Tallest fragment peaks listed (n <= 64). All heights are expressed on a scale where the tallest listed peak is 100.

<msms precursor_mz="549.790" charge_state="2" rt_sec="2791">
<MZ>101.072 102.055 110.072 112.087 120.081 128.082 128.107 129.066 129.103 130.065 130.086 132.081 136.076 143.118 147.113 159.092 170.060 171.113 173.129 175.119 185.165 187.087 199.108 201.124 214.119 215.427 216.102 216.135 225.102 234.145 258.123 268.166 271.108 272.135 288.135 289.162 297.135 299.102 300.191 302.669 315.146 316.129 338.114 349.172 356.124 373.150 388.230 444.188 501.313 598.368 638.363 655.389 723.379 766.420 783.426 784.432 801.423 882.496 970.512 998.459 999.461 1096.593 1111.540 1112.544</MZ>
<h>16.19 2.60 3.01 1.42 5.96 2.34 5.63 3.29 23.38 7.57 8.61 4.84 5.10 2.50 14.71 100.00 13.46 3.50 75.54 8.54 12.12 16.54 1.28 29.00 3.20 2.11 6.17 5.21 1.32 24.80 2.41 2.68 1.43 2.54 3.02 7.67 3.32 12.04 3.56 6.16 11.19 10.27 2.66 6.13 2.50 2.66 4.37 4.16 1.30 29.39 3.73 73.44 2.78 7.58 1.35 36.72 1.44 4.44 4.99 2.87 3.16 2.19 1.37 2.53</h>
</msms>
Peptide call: QWEGVPINR
Confidence in the match: 98%
Modified residues: none
Molecular formula: C49H75N15O14
Monoisotopic mass: 1097.5618 Da
Cleavages seen: 6 of 8
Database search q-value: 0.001
Fragment annotation: 101.07 (a1); 102.06 (imm. E); 112.09 (imm. R-NH3); 159.09 (imm. W); 175.12 (y1); 272.14 (y2-NH3); 288.14 (WE-CO internal); 289.16 (y2); 297.14 (b2-H2O); 315.15 (b2); 316.13 (WE internal); 373.15 (WEG internal); 444.19 (b3); 598.37 (y5); 638.36 (y6-NH3); 655.39 (y6); 766.42 (y7-H2O); 784.43 (y7); 970.51 (y8)

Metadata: Methodological study of metaproteomics on mouse faeces, assessing sample preparation (with or without low speed centrifugation to remove debris) and data analysis strategies such as metagenome-derived versus single-organism databases and one- versus two-step searches. Metaproteome results are compared with metagenome taxonomy and function. Conditions of this sample: organism: mouse gut metagenome; material: faeces. The protein sample was treated with trypsin for digestion. Acquisition details: instrument Q Exactive HF, fragmentation HCD.